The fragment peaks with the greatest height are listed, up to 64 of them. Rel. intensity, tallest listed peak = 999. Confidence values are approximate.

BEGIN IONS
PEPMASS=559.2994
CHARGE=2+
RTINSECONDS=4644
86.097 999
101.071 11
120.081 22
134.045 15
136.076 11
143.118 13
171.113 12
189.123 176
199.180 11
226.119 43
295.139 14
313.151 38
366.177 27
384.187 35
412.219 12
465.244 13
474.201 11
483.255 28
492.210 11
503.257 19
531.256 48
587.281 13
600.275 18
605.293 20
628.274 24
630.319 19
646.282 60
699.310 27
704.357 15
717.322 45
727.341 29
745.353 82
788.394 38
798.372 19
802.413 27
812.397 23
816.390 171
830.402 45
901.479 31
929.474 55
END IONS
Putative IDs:
1. VPQSAFDALIG (prob. 99%)
PTMs: none; Calculated monoisotopic mass: 1116.5815 Da; Error: +2.4 ppm; Explained intensity: 84%; Backbone bonds with an ion: 6 of 10; Protein match: Cellobiose dehydrogenase-like cytochrome domain-containing protein (SMACR_06841, A0A8S8ZHS2); Location: 222-232; Observed mass: 1116.584 Da; Residues whose order the peaks leave open: V1-S4, I10-G11
Annotated peaks:
| m/z | ion |
|---|---|
| 189.123 | y2 |
| 412.219 | b4 |
| 483.255 | b5 |
| 630.319 | b6 |
| 745.353 | b7 |
| 816.390 | b8 |
| 929.474 | b9 |
| 171.113 | y2-H2O |
| 465.244 | b5-H2O |
| 727.341 | b7-H2O |
| 798.372 | b8-H2O |
| 788.394 | a8 |
| 901.479 | a9 |
| 226.119 | PQ internal |
| 295.139 | PQS-H2O internal |
| 313.151 | PQS internal |
| 384.187 | PQSA internal |
| 531.256 | PQSAF internal |
| 646.282 | PQSAFD internal |
| 86.097 | imm L/I |
| 101.071 | imm Q |
| 120.081 | imm F |

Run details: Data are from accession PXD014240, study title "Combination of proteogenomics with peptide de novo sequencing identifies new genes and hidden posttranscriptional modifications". The biological material was derived from Sordaria macrospora. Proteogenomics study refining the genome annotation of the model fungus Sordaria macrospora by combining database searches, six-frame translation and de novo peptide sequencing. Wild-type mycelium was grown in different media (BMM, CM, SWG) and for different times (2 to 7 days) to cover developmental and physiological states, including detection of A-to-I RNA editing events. Sample details: strain: R19027 (wild type); genotype: wild type; genome: PRJNA391581; material: mycelium; time: 7 days; medium: BMM liquid medium; method: trypsin digestion, pH 8. The sample was digested using trypsin.